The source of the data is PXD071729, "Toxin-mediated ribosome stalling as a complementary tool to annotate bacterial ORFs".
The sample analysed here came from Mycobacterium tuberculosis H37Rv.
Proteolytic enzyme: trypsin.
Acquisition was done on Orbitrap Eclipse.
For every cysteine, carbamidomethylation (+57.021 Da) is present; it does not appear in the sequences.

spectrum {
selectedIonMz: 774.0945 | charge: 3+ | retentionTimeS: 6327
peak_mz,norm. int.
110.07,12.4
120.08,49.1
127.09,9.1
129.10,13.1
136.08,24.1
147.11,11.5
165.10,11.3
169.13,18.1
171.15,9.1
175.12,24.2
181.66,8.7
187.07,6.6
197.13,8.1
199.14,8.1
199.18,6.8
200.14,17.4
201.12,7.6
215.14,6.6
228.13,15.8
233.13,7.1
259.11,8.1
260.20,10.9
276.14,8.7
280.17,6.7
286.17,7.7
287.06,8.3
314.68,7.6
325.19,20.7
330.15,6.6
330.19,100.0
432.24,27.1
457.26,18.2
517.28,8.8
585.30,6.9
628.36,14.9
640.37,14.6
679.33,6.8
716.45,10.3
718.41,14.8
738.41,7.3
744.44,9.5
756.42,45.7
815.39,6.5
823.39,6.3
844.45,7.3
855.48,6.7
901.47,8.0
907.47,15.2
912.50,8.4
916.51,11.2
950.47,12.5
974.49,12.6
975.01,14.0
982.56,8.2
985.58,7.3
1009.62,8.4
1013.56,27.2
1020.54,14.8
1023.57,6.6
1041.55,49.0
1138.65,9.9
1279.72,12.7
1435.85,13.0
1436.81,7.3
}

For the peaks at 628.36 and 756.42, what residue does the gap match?
The interval measures 128.06 and matches glutamine (Q), residue mass 128.06.

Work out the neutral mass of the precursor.
2319.262 Da = 3 × (m/z − 1.00728).

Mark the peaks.
imm(H) 110.07
imm(F) 120.08
y1-H2O+ 129.10
y1+ 147.11
y2+ 260.20
b2-H2O+ 286.17
b5++ 314.68
QPV internal 325.19
b3+ 432.24
b5+ 628.36
y11++ 640.37
y6+ 716.45
b6-H2O+ 738.41
b6+ 756.42
b7+ 855.48
b16-NH3++ 901.47
b8+ 912.50
b17++ 974.49
y8+ 982.56
a9+ 1013.56
b9+ 1041.55
y11+ 1279.72

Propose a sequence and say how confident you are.
RFQPVQVGEPTVEHTIEILK (99%)

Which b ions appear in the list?
b3, b5, b6, b7, b8, b9 and b17.

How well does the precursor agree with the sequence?
The error is +1.3 ppm relative to the theoretical m/z of 774.0935.